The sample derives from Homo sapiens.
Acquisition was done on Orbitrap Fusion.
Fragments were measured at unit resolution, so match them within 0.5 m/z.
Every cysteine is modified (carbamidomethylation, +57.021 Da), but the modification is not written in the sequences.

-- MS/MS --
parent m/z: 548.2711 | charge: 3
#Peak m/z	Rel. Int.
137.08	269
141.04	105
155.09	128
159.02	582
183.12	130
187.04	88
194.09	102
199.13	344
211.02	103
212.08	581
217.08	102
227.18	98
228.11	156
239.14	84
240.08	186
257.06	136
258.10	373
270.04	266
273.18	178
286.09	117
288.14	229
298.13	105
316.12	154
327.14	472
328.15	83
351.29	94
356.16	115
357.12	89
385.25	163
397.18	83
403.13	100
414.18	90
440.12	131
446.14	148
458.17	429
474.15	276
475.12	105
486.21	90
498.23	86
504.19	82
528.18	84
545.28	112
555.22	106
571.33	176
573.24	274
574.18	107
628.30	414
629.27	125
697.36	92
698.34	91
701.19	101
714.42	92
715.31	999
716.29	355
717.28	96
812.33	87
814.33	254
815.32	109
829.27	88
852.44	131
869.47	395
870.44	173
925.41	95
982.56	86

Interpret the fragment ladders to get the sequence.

From precursor m/z 548.2711 and charge 3+, the neutral mass comes to 1641.791 Da.

Reading from the C-terminal end, the y series starts at water plus a proton (19.018):
y(n) 155.09: +136.07 = an open gap
y(n) 212.08: +56.99 = G
y(n) 327.14: +115.06 = D
y(n) 458.17: +131.03 = M
y(n) 571.33: +113.16 = L/I
y(n) 628.30: +56.97 = G
y(n) 715.31: +87.01 = S
y(n) 814.33: +99.02 = V
The gap from the last y ion to the whole peptide (MH+) is 828.47, which corresponds to an open gap

b ions read from the N-terminal end; the starting point is a proton (1.007):
b(n) 288.14: +287.13 = a gap that could be M + R, or T + W
b(n) 474.15: +186.01 = W
b(n) 573.24: +99.09 = V
b(n) 829.27: +256.03 = maybe K/Q + K/Q

Result: [287.13 Da]WV[256.03 Da]VSGLMDG[136.07 Da], incomplete where a mass is shown. I and L are not distinguished.

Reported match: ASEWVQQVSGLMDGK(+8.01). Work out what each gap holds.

ASE weighs 287.112, for the gap of 287.13.
QQ weighs 256.117, for the gap of 256.03.
K(+8.01) weighs 136.109, for the gap of 136.07.
Calculated mass 1641.791 Da; observed 1641.791 Da.

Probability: 99%
Peaks accounted for:
- 155.09: y1
- 212.08: y2
- 327.14: y3
- 458.17: y4
- 571.33: y5
- 286.09: y5++
- 628.30: y6
- 715.31: y7
- 814.33: y8
- 288.14: b3
- 474.15: b4
- 573.24: b5
- 829.27: b7
- 137.08: y1-H2O
- 194.09: y2-H2O
- 141.04: b2-H2O
- 270.04: b3-H2O
- 555.22: b5-H2O
- 446.14: a4
- 545.28: a5
- 475.12: b4 isotope
- 574.18: b5 isotope
- 629.27: y6 isotope
- 815.32: y8 isotope